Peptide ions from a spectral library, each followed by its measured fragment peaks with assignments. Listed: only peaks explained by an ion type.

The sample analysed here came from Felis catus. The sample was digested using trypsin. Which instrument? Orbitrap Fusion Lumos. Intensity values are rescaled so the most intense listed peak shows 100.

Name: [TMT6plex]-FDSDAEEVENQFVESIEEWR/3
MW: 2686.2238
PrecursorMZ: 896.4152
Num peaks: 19
102.055 24 imm E
120.081 25 imm F
175.118 26 y1
201.123 11 int. SI
230.170 36 whole tag
361.199 28 y2
492.265 18 b2
619.283 25 y4
694.324 41 b4
732.367 15 y5
765.362 34 b5
819.398 31 y6
894.404 71 b6
948.440 26 y7
995.455 15 a7
1023.445 100 b7
1047.509 43 y8
1122.521 26 b8
1194.573 28 y9
Match confidence: 99%

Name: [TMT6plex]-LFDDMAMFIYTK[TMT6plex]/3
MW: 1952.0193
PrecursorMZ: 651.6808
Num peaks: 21
104.053 22 imm M
120.081 67 imm F
136.076 18 imm Y
230.170 24 whole tag
315.259 5 a1
343.255 6 b1
376.276 50 y1
477.324 58 y2
605.349 7 b3
622.376 12 y3-H2O
640.387 98 y3
720.377 77 b4
753.471 28 y4
851.417 55 b5
894.460 14 a6
900.539 10 y5
922.454 100 b6
1025.500 11 a7
1053.494 76 b7
1172.562 8 a8
1200.559 19 b8
Match confidence: 99%

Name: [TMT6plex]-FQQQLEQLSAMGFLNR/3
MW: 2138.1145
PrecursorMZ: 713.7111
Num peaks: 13
120.081 39 imm F
230.170 100 whole tag
377.239 22 b1
505.298 26 b2
606.337 32 y5
633.356 38 b3
737.378 36 y6
761.415 65 b4
808.413 43 y7
874.497 32 b5
895.445 88 y8
1003.543 42 b6
1008.526 31 y9
Match confidence: 99%

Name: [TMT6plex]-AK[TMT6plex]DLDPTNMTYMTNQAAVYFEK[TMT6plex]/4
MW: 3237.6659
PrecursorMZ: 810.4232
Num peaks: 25
104.053 10 imm M
120.081 8 imm F
136.075 29 imm Y
230.170 23 whole tag
243.109 8 int. NQ
376.275 46 y1
387.249 16 b3²⁺
501.305 100 b5²⁺
505.318 43 y2
652.386 65 y3
657.376 56 b8²⁺
722.897 48 b9²⁺
764.414 83 b10-H2O²⁺
773.420 72 b10²⁺
815.449 93 y4
845.946 32 b11-H2O²⁺
854.951 65 b11²⁺
914.517 33 y5
920.471 30 b12²⁺
961.988 12 b13-H2O²⁺
970.994 18 b13²⁺
985.552 26 y6
1001.600 29 b5
1028.019 13 b14²⁺
1056.590 13 y7
Match confidence: 99%

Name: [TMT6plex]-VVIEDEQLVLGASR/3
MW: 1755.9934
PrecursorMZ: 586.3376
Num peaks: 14
102.055 31 imm E
175.118 28 y1
230.169 95 whole tag
329.238 24 b1
390.208 81 y4
428.306 57 b2
503.292 83 y5
541.389 51 b3
602.360 100 y6
670.429 63 b4
785.455 86 b5
843.500 21 y8
914.496 52 b6
1042.552 56 b7
Match confidence: 99%